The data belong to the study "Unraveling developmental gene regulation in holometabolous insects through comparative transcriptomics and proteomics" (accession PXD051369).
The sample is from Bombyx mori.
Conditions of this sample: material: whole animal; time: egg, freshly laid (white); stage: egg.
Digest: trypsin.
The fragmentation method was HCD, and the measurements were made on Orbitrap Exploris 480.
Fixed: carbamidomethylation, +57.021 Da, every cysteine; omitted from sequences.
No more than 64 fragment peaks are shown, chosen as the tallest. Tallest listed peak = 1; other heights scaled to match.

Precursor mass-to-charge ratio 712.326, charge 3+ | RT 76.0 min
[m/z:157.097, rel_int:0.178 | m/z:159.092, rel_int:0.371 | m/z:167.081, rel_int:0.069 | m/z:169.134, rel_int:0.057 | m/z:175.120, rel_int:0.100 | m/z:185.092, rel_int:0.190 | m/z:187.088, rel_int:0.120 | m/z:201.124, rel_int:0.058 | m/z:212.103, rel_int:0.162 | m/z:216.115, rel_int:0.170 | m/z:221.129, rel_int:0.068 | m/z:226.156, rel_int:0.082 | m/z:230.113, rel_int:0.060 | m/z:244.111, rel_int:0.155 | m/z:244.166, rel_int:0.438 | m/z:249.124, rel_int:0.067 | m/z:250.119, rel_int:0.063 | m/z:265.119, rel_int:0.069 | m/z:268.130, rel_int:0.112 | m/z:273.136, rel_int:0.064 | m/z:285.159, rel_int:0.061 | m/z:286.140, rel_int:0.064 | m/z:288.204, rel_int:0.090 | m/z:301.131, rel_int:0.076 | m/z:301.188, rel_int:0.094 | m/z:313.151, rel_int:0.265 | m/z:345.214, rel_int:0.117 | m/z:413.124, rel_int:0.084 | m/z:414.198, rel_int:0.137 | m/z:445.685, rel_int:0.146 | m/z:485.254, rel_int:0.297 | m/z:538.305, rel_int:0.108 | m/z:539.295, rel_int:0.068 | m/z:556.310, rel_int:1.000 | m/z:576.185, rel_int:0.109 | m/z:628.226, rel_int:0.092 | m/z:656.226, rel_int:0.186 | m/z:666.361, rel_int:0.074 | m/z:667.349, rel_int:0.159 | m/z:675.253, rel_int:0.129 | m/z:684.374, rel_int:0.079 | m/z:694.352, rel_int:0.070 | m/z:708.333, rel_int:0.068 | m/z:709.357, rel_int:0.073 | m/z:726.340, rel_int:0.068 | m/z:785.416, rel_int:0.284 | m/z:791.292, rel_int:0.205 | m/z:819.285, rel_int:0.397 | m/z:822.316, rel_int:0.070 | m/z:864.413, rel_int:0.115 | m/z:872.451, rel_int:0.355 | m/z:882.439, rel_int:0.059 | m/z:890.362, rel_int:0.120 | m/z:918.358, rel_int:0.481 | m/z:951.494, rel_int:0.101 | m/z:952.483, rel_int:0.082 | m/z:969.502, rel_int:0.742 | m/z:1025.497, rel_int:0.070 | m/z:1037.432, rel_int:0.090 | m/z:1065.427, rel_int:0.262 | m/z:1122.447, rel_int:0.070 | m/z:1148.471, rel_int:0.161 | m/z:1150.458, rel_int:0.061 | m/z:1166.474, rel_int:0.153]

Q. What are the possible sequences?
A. GWCDHYVFTPSTQPNTPK (prob. 0.99)

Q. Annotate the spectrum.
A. {"internal PS-CO": 157.097, "immonium W": 159.092, "internal PS-H2O": 167.081, "internal PS": 185.092, "internal PN": 212.103, "a2+": 216.115, "y4-H2O++": 221.129, "y2-H2O+": 226.156, "internal TQ": 230.113, "b2+": 244.111, "y2+": 244.166, "internal FT": 249.124, "internal TPS-H2O": 268.130, "internal HY-CO": 273.136, "internal TPS": 286.140, "internal HY": 301.131, "internal PNT": 313.151, "y3+": 345.214, "internal CDH": 413.124, "internal PSTQ": 414.198, "y9++": 485.254, "y5-H2O+": 538.305, "y5+": 556.310, "internal CDHY": 576.185, "a5+": 628.226, "b5+": 656.226, "y6-H2O+": 666.361, "y6+": 684.374, "y7+": 785.416, "a6+": 791.292, "b6+": 819.285, "y8+": 872.451, "a7+": 890.362, "b7+": 918.358, "y9-H2O+": 951.494, "y9-NH3+": 952.483, "y9+": 969.502, "a8+": 1037.432, "b8+": 1065.427, "b9-H2O+": 1148.471, "b9+": 1166.474}

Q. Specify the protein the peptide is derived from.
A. Prostaglandin reductase 1 (778466, Q1HPR4), residues 90 to 107.

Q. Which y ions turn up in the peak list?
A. y2, y3, y5, y6, y7, y8 and y9.